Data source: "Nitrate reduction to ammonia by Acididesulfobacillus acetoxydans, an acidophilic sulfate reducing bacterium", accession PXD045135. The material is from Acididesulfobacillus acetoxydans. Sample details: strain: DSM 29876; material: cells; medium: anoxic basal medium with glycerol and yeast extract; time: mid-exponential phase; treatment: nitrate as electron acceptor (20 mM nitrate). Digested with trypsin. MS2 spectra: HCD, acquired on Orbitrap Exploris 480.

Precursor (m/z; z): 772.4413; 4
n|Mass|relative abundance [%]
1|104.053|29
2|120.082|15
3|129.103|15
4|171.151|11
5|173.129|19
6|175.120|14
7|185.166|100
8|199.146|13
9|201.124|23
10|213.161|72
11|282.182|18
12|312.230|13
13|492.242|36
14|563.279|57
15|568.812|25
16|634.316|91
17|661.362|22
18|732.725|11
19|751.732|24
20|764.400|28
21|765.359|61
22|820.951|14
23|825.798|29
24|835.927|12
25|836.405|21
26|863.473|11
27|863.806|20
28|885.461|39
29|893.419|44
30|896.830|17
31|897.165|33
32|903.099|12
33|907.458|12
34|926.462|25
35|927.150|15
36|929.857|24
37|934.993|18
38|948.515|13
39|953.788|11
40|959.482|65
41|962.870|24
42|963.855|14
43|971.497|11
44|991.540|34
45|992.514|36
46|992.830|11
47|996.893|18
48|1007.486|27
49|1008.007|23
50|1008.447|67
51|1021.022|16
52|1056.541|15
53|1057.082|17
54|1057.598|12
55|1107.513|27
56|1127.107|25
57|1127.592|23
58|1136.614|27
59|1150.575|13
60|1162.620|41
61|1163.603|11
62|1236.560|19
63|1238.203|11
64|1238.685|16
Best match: VTVVVNPQHYGEILDVLREKGQIPAGVR
Probability: 0.90
Monoisotopic mass: 3085.7037 Da
Precursor error: +10.5 ppm
Share of listed intensity explained: 17%
Bond coverage: 9 of 27
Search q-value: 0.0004
Protein match: Bifunctional purine biosynthesis protein PurH (purH, A0A8S0VWK8)
Protein's organism: Acididesulfobacillus acetoxydans
Neutral mass: 3085.736 Da
Explained peaks: 175.12 y1, 1057.08 y19²⁺, 1238.20 y22²⁺, 863.81 y23³⁺, 896.83 y24³⁺, 929.86 y25³⁺, 962.87 y26³⁺, 201.12 b2, 825.80 b22³⁺, 863.47 b23³⁺, 282.18 b3-H2O, 1136.61 b20-H2O²⁺, 173.13 a2, 897.17 y24³⁺ 13C
Probable second peptide in the scan: IVVAYDKTGKPITTHDLEVDGAMAAWMR, charge 4, m/z 772.90; its peaks: 213.16 b2, 312.23 b3, 492.24 y3, 563.28 y4, 634.32 y5, 661.36 b6, 765.36 y6, 893.42 y8, 1008.45 y9, 1107.51 y10, 1236.56 y11